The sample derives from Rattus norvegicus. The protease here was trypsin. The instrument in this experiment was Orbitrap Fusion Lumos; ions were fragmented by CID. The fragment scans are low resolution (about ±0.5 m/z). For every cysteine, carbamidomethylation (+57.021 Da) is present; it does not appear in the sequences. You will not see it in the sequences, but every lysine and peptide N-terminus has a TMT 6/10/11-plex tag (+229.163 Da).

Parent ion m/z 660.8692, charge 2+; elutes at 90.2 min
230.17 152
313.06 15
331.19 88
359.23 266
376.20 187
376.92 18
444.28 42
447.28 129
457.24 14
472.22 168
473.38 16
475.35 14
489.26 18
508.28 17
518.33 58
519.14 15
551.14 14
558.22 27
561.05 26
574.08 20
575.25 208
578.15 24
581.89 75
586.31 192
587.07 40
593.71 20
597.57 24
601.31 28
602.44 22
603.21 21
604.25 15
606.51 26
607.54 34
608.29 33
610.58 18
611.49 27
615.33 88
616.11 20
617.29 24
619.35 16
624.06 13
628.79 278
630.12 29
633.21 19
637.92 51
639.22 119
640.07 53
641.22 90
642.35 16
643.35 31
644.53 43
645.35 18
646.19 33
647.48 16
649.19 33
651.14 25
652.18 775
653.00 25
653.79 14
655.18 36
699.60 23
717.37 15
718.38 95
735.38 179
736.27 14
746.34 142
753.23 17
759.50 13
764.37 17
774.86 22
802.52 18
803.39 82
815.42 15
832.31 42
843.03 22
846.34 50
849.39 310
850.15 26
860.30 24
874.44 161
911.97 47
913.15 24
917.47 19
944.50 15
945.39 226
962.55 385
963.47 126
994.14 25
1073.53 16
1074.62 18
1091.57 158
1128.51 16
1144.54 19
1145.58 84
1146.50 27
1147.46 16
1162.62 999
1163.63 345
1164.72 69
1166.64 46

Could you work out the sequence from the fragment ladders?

The precursor appears at m/z 660.8692 with charge 2+; its neutral mass is 1319.724 Da.

y ions, from the C-terminus, starting at water plus a proton (19.018):
y1 376.20: +357.18 = K(+229.16)
y2 447.28: +71.08 = A
y3 518.33: +71.05 = A
y4 575.25: +56.92 = G
y5 735.38: +160.13 = C(+57.02)
y6 849.39: +114.01 = N
y7 962.55: +113.16 = L/I
Last y ion to MH+: 358.18 = E with the terminal +229.16

Reading the b ions from the N-terminus, with a proton (1.007) as the start:
b1 359.23: +358.22 = E with the terminal +229.16
b2 472.22: +112.99 = L/I
b3 586.31: +114.09 = N
b4 746.34: +160.03 = C(+57.02)
b5 803.39: +57.05 = G
b6 874.44: +71.05 = A
b7 945.39: +70.95 = A
Subtract the last b ion from the whole peptide (MH+, less water): 357.33 = K(+229.16)

The peptide in the match is ELNCGAAK, at 1319.727 Da by calculation. The steps do not tell L from I, so the letters chosen there are not shown by the ladders.

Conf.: 99%
Labelled peaks:
* 331.19 = a1+
* 359.23 = b1+
* 376.20 = y1+
* 444.28 = a2+
* 447.28 = y2+
* 472.22 = b2+
* 473.38 = b2+ iso1
* 518.33 = y3+
* 519.14 = y3+ iso1
* 575.25 = y4+
* 586.31 = b3+
* 652.18 = p-H2O++
* 718.38 = y5-NH3+ or a4+
* 735.38 = y5+
* 736.27 = y5+ iso1
* 746.34 = b4+
* 803.39 = b5+
* 832.31 = y6-NH3+
* 849.39 = y6+
* 874.44 = b6+
* 945.39 = b7+
* 962.55 = y7+
* 963.47 = y7+ iso1